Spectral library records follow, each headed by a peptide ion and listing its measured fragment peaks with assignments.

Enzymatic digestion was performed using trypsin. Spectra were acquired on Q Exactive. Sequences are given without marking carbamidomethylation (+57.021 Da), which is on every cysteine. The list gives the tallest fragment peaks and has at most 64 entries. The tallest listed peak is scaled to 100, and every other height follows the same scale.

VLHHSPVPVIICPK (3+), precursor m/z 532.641
110.072 60% = imm. H
120.081 87%
129.102 100% = y_1-18
130.065 24%
130.086 87% = y_1-17
136.076 38%
141.102 8%
143.118 23%
147.113 91% = y_1
157.097 24%
159.092 43%
169.134 87%
170.060 16%
171.113 53%
173.129 8%
175.108 20%
175.119 22%
183.113 7%
185.092 17%
185.165 20% = a_2
186.124 15%
187.144 7%
197.128 45%
199.108 63%
199.181 14%
201.087 7%
201.123 28%
207.113 16%
211.144 7%
213.160 16% = b_2
215.139 13%
216.102 16%
227.102 25%
244.165 44% = y_2
246.181 23%
258.145 8%
275.125 16%
299.102 8%
310.212 17% = int PVI
316.129 7%
330.192 13%
333.192 28%
350.218 15% = b_3
373.208 36%
393.249 14% = int PVPV
404.196 36% = y_3
461.287 30%
482.243 14%
517.280 15% = y_4
551.330 8%
556.298 7% = b_5-18
574.310 15% = b_5
605.340 46%
608.340 13%
630.365 40% = y_5
729.432 17% = y_6
737.382 40%
740.446 7%
748.352 30%
770.430 8% = b_7
826.484 31% = y_7
837.401 8%
866.425 41%
893.392 8%
How sure: confident

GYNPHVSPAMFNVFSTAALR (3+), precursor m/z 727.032
169.097 25%
169.134 3%
173.129 3%
175.119 14% = y_1
185.165 3%
186.092 3%
186.124 9%
193.098 4% = a_2
197.105 3%
199.181 28%
201.123 4%
215.139 5%
221.093 4% = b_2
227.176 38%
228.134 4%
229.118 4%
231.113 20%
237.135 3%
238.118 3%
248.139 13%
262.119 15%
271.178 3% = y_2-17
283.140 24%
288.202 4% = y_2
302.117 15%
304.328 7%
316.166 13%
326.244 3%
335.137 5% = b_3
335.149 56%
396.224 4%
421.190 3%
430.277 3% = y_4
449.185 9%
464.251 4%
483.257 3%
531.325 11% = y_5
547.229 25%
569.249 3% = b_5
618.357 37% = y_6
668.316 5% = b_6
694.297 10%
712.606 3%
739.399 4%
755.347 3% = b_7
757.409 3%
765.336 15%
765.426 57% = y_7
773.395 12%
862.388 100%
864.492 14% = y_8
867.639 3%
886.476 5%
923.433 11% = b_9
944.470 4%
978.537 11% = y_9
1009.456 20%
1054.474 13% = b_10
1057.553 5%
1143.616 10%
1201.549 3% = b_11
1454.793 3%
1670.591 3%
2088.563 3%
How sure: confident

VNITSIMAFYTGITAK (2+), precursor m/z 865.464
120.081 36% = imm. F
127.087 4%
129.102 7% = y_1-18
136.076 6% = imm. Y
147.113 6% = y_1
148.553 4%
166.087 6%
169.097 6%
180.984 4%
186.124 4% = a_2
197.092 17% = b_2-17
200.139 6% = y_2-18
214.119 100% = b_2
215.139 6% = int IT
217.134 12%
228.135 11% = int NI
230.113 5%
231.098 4%
241.556 4%
242.114 6%
244.842 3%
265.154 4%
281.314 4%
282.181 5%
284.160 11%
298.249 3%
311.171 4%
315.167 4%
317.104 3%
319.198 21% = y_3
327.203 14% = b_3
328.114 7%
354.417 3%
361.187 12%
411.223 3% = b_4-17
462.233 3%
489.303 7% = y_5
494.261 4%
497.272 4% = b_5-18
511.032 3%
511.288 4%
590.352 13% = y_6
610.355 4% = b_6-18
643.957 4%
732.618 6%
732.654 4%
753.413 11% = y_7
804.095 3%
829.084 3%
857.745 4%
900.481 14% = y_8
929.451 4%
971.520 20% = y_9
990.511 4%
1042.494 5%
1089.027 4%
1102.562 28% = y_10
1215.641 13% = y_11
1302.672 15% = y_12
1323.738 4%
1340.660 7%
1403.719 18% = y_13
1548.682 3%
1706.105 3%
How sure: confident

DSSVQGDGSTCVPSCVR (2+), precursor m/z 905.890
126.055 2%
129.414 3%
131.320 2%
132.091 2%
132.361 2%
132.403 2%
133.031 2%
137.546 2%
137.743 2%
141.102 2%
142.372 2%
148.574 2%
157.913 2%
159.113 4% = int SV-28
160.624 2%
161.820 2%
172.298 2%
175.119 10% = y_1
185.056 3% = b_2-18
187.108 2% = int SV
188.902 2%
191.850 2%
213.847 2%
240.648 2%
254.077 18%
256.120 2%
256.129 3%
263.708 2%
265.566 2%
272.088 41% = b_3-18
290.099 4% = b_3
291.182 2%
301.114 3% = int QGD
303.686 2%
313.427 2%
343.160 3%
371.156 18% = b_4-18
389.166 9% = b_4
402.443 2%
473.079 3%
478.521 2%
601.276 2% = y_5-17
618.303 100% = y_5
717.370 11% = y_6
728.816 2%
877.400 14% = y_7
917.060 2%
978.448 13% = y_8
994.175 2%
1004.024 2%
1065.478 7% = y_9
1122.503 22% = y_10
1166.179 2%
1237.526 8% = y_11
1294.552 38% = y_12
1405.582 4% = y_13-17
1422.613 18% = y_13
1646.655 2%
1662.622 3%
1721.565 3%
How sure: confident

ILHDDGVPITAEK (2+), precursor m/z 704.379
97.479 5%
98.927 5%
100.746 5%
101.072 12%
102.056 6% = imm. E
104.053 20%
110.072 100% = imm. H
113.731 6%
126.824 5%
129.103 51% = y_1-18
130.087 19% = y_1-17
136.062 6%
136.076 20%
147.113 37% = y_1
148.550 7%
150.072 5%
169.097 6%
172.282 7%
175.119 7%
187.072 7%
187.108 8%
197.129 9% = int VP
199.181 21% = a_2
210.025 5%
213.087 5%
214.460 6%
225.025 5%
229.119 5%
244.166 6%
251.150 8% = int LH
253.093 21% = int HD
258.145 12% = y_2-18
263.669 6%
276.156 19% = y_2
291.158 5%
304.096 22%
304.344 16%
347.192 7% = y_3
359.192 38%
364.235 21% = b_3
389.499 5%
448.240 22% = y_4
449.663 5%
513.616 6%
520.241 38%
524.210 6%
556.704 6%
567.306 6%
637.294 6%
658.377 50% = y_6
685.814 6%
715.969 5%
722.151 5%
722.381 5% = a_7
734.347 6%
748.351 21%
750.378 23% = b_7
814.468 8% = y_8
929.495 6% = y_9
1006.437 6%
1037.721 5%
1044.522 23% = y_10
1125.581 5%
1417.936 6%
How sure: confident